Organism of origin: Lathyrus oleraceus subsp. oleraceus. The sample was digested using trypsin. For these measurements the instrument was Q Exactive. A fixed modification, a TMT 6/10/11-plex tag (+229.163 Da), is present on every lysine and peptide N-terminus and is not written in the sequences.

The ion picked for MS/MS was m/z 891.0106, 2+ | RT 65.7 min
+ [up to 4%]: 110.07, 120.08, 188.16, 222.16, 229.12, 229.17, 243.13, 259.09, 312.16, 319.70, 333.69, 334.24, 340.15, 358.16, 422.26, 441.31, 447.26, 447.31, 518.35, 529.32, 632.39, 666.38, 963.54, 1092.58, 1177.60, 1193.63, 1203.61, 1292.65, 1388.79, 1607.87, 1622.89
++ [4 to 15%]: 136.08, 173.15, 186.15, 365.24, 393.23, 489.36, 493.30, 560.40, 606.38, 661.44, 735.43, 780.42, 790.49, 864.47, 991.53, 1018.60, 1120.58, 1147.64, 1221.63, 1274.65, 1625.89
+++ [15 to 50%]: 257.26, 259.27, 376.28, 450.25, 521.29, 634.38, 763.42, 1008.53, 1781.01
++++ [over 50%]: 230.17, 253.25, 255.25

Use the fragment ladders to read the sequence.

The precursor's neutral mass is 1780.007 Da, given m/z 891.0106 and charge 2+.

y ions: C-terminus first, starting mass water plus a proton (19.018):
y1 376.28: +357.26 = K(+229.16)
y2 489.36: +113.08 = L/I
y3 560.40: +71.04 = A
y4 661.44: +101.04 = T
y5 790.49: +129.05 = E
y7 1018.60: +228.11 = a gap that may be D + L/I, or E + V, or M + P (this step gives no order)
y8 1147.64: +129.04 = E
y? 1388.79: +241.15 = a gap that may be L/I + Q (this step gives no order)
Between the last y ion and the whole peptide (MH+): 392.22 = Y with the terminal +229.16

b fragments, read from the N-terminus, starting with one proton (1.007):
b1 393.23: +392.22 = Y with the terminal +229.16
b2 450.25: +57.02 = G
b3 521.29: +71.04 = A
b4 634.38: +113.09 = L/I
b5 763.42: +129.04 = E
b7 991.53: +228.11 = a gap that may be D + L/I, or E + V, or M + P (this step gives no order)
b8 1120.58: +129.05 = E
b9 1221.63: +101.05 = T
b10 1292.65: +71.02 = A
MH+ less water exceeds the last b ion by 470.35, corresponding to a gap that may be K(+229.16) + L/I (this step gives no order)

Putting the steps together: YGALE[228.11 Da]ETALK. This is not a full sequence. Any L could be I.

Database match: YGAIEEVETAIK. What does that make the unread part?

EV accounts for the 228.11 gap (calc. 228.111).
Its calculated mass is 1780.002 Da, and the precursor gives 1780.007.

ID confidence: high
What each peak is:
m/z 136.08: immonium Y
m/z 230.17: intact tag
m/z 340.15: internal-EEV-H2O
m/z 358.16: internal-EEV
m/z 365.24: a1
m/z 376.28: y1
m/z 393.23: b1
m/z 422.26: a2
m/z 450.25: b2
m/z 489.36: y2
m/z 493.30: a3
m/z 521.29: b3
m/z 560.40: y3
m/z 606.38: a4
m/z 634.38: b4
m/z 661.44: y4
m/z 735.43: a5
m/z 763.42: b5
m/z 790.49: y5
m/z 963.54: a7
m/z 991.53: b7
m/z 1018.60: y7
m/z 1092.58: a8
m/z 1120.58: b8
m/z 1147.64: y8
m/z 1193.63: a9
m/z 1203.61: b9-H2O
m/z 1221.63: b9
m/z 1274.65: b10-H2O
m/z 1292.65: b10
m/z 1388.79: y11
m/z 1781.01: p